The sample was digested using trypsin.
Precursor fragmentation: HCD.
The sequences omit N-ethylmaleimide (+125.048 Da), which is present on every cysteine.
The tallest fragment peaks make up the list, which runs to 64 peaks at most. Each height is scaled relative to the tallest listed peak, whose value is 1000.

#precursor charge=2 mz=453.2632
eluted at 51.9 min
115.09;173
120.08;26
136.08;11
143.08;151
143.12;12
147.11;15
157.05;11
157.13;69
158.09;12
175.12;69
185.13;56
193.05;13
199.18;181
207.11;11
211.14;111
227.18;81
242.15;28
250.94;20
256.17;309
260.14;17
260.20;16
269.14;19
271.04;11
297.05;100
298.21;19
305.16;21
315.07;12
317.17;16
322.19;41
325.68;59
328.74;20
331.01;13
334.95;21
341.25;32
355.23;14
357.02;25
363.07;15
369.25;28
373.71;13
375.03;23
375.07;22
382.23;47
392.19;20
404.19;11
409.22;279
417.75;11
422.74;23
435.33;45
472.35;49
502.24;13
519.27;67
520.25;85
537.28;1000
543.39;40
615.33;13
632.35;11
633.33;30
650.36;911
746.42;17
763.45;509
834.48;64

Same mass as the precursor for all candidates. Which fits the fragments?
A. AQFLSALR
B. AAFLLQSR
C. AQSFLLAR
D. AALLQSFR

Result: D, AALLQSFR. In terms of matched b and y ions, the counts are 3 for A, 6 for B, 3 for C and 14 for D.

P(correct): 99%
Assigned peaks: 115.09 = a2, 120.08 = immonium F, 143.08 = b2, 157.13 = internal-AL-CO, 158.09 = y1-NH3, 175.12 = y1, 185.13 = internal-AL, 199.18 = internal-LL-CO, 227.18 = internal-LL, 242.15 = internal-LQ, 256.17 = b3, 260.14 = y4-H2O++, 269.14 = y4++, 298.21 = internal-ALL, 305.16 = y2-NH3, 317.17 = y5-NH3++, 322.19 = y2, 325.68 = y5++, 341.25 = a4, 355.23 = internal-LLQ, 369.25 = b4, 373.71 = y6-NH3++, 382.23 = y6++, 392.19 = y3-NH3, 409.22 = y3, 417.75 = y7++, 519.27 = y4-H2O, 520.25 = y4-NH3, 537.28 = y4, 632.35 = y5-H2O, 633.33 = y5-NH3, 650.36 = y5, 746.42 = y6-NH3, 763.45 = y6, 834.48 = y7